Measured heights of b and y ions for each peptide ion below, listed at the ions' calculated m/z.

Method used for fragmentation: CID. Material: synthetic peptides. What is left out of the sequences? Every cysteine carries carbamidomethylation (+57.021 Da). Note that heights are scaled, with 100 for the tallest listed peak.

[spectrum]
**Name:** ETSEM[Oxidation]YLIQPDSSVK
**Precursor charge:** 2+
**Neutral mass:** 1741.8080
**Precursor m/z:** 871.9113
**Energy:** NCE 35
632.33,100 = y6 | 760.38,81 = y7 |
1111.50,33 = b9 | 983.44,30 = b8 |
986.55,16 = y9 | 1149.61,12 = y10 |
420.25,6 = y4 | 757.27,6 = b6 |
807.39,4 = y14++ | 1296.65,4 = y11 |
535.27,2 = y5 | 594.21,2 = b5 |
1323.58,2 = b11 | 1596.71,2 = b14 |
648.83,1 = y11++ | 713.35,1 = y12++ |
1410.61,1 = b12

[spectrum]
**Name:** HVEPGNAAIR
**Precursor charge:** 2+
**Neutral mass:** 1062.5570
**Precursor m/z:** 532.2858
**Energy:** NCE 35
827.44,100 = y8 | 698.39,72 = y7 |
237.13,35 = b2 | 926.51,16 = y9 |
366.18,12 = b3 | 349.70,9 = y7++ |
889.45,2 = b9 | 601.34,1 = y6 |
776.37,1 = b8

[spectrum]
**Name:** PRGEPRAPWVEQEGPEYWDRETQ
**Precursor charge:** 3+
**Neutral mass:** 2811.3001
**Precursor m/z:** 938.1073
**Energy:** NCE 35
1187.05,100 = y19++ | 1140.53,60 = b19++ |
1280.55,46 = y10 | 766.88,44 = b13++ |
908.44,30 = b16++ | 533.27,24 = y4 |
638.33,23 = b11++ | 440.23,22 = b4 |
997.44,16 = y7 | 1223.53,9 = y9 |
795.39,8 = b14++ | 834.37,7 = y6 |
1083.01,5 = b18++ | 648.29,4 = y5 |
702.36,4 = b12++ | 976.43,4 = y15++ |
989.97,4 = b17++ | 1537.66,4 = y12 |
347.19,3 = b6++ | 769.33,3 = y12++ |
843.92,3 = b15++ | 883.39,3 = y14++ |
1275.66,3 = b11 | 1409.60,3 = y11 |
382.71,2 = b7++ | 524.28,2 = b9++ |
693.38,2 = b6 | 861.47,2 = b8 |
1060.47,2 = y17++ | 1126.48,2 = y8 |
573.81,1 = b10++ | 764.42,1 = b7 |
1024.95,1 = y16++

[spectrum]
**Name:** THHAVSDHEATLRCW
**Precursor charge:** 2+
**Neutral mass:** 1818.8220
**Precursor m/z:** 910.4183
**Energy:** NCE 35
791.36,100 = y13++ | 1072.50,38 = y8 |
1274.56,31 = y10 | 1444.66,18 = y12 |
748.34,16 = b7 | 806.40,16 = y6 |
1373.63,16 = y11 | 859.89,12 = y14++ |
1581.72,11 = y13 | 728.36,9 = b13++ |
521.23,8 = y3 | 546.28,8 = b5 |
808.37,8 = b14++ | 935.44,8 = y7 |
1014.44,8 = b9 | 634.31,7 = y4 |
735.36,7 = y5 | 1187.53,7 = y9 |
885.40,5 = b8 | 376.17,4 = b3 |
1085.48,4 = b10 | 1299.61,4 = b12 |
1186.52,3 = b11 | 365.13,2 = y2 |
447.21,2 = b4 | 633.31,2 = b6 |
722.84,2 = y12++

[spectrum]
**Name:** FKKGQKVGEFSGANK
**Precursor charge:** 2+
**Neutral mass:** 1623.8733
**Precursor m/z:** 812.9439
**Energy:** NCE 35
1349.72,100 = y13 | 1221.62,51 = y12 |
276.17,47 = b2 | 611.31,44 = y12++ |
404.27,40 = b3 | 682.87,40 = b13++ |
739.41,34 = y14++ | 1236.67,27 = b11 |
739.89,26 = b14++ | 618.84,15 = b11++ |
647.35,15 = b12++ | 717.44,12 = b6 |
1364.73,11 = b13 | 518.77,9 = y10++ |
589.35,9 = b5 | 675.36,9 = y13++ |
405.19,8 = y8++ | 623.31,8 = y6 |
752.36,7 = y7 | 389.21,5 = y4 |
454.73,5 = y9++ | 501.79,5 = b9++ |
575.32,5 = b10++ | 582.80,4 = y11++ |
873.53,4 = b8 | 1002.57,4 = b9 |
1036.54,4 = y10 | 437.27,3 = b8++ |
461.29,3 = b4 | 816.51,3 = b7 |
908.45,3 = y9 | 1164.60,3 = y11 |
408.76,2 = b7++ | 1293.69,2 = b12 |
1477.81,2 = y14 | 1478.78,2 = b14 |
332.19,1 = y3 | 476.25,1 = y5

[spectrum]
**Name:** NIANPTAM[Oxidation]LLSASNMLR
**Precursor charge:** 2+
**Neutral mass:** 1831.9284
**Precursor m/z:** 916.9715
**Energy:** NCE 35
1420.73,100 = y13 | 778.39,99 = y7 |
803.41,53 = y15++ | 620.32,49 = y5 |
1151.59,36 = y10 | 1055.56,35 = b10 |
1534.77,30 = y14 | 691.36,29 = y6 |
891.47,29 = y8 | 710.87,26 = y13++ |
767.89,26 = y14++ | 859.95,22 = y16++ |
1004.56,18 = y9 | 533.29,17 = y4 |
413.21,14 = b4 | 1142.59,14 = b11 |
1213.62,14 = b12 | 1222.63,14 = y11 |
829.39,13 = b8 | 1605.81,13 = y15 |
682.35,10 = b7 | 1658.82,10 = b16 |
299.17,8 = b3 | 942.47,8 = b9 |
1300.66,8 = b13 | 1323.68,6 = y12 |
1545.74,6 = b15 | 419.24,5 = y3 |
576.30,4 = y10++ | 611.31,4 = b6 |
662.34,4 = y12++ | 1414.70,4 = b14 |
288.20,3 = y2 | 446.24,3 = y8++ |
510.27,3 = b5 | 502.78,1 = y9++

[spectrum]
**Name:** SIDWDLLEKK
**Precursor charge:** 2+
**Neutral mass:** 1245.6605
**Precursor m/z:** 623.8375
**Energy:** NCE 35
1046.55,100 = y8 | 523.78,97 = y8++ |
931.52,49 = y7 | 745.45,37 = y6 |
466.27,25 = y7++ | 630.42,20 = y5 |
275.21,19 = y2 | 316.15,18 = b3 |
517.33,12 = y4 | 580.32,11 = y9++ |
972.47,11 = b8 | 201.12,10 = b2 |
404.25,8 = y3 | 502.23,6 = b4 |
843.42,5 = b7 | 730.34,4 = b6 |
617.26,3 = b5 | 1100.56,2 = b9

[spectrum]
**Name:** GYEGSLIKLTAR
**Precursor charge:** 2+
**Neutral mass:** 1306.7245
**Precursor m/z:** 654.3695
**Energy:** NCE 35
588.38,100 = y5 | 544.33,86 = y10++ |
701.47,84 = y6 | 479.81,79 = y9++ |
460.29,59 = y4 | 958.60,56 = y9 |
814.55,39 = y7 | 347.20,24 = y3 |
1087.65,24 = y10 | 901.58,20 = y8 |
961.54,19 = b9 | 625.86,13 = y11++ |
607.27,12 = b6 | 720.36,12 = b7 |
221.09,8 = b2 | 451.30,8 = y8++ |
350.13,7 = b3 | 407.78,5 = y7++ |
1062.58,5 = b10 | 1133.62,5 = b11 |
246.16,4 = y2 | 407.16,4 = b4 |
351.24,3 = y6++ | 494.19,3 = b5 |
481.27,2 = b9++ | 848.45,2 = b8 |
531.80,1 = b10++

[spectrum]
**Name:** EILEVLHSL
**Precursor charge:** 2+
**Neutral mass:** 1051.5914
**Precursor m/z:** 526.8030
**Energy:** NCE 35
568.35,100 = y5 | 469.28,53 = y4 |
462.28,45 = y8++ | 697.39,37 = y6 |
243.13,32 = b2 | 356.19,32 = y3 |
810.47,32 = y7 | 405.74,21 = y7++ |
219.13,16 = y2 | 461.26,16 = b8++ |
584.33,5 = b5 | 834.47,5 = b7 |
235.14,3 = y4++ | 485.26,3 = b4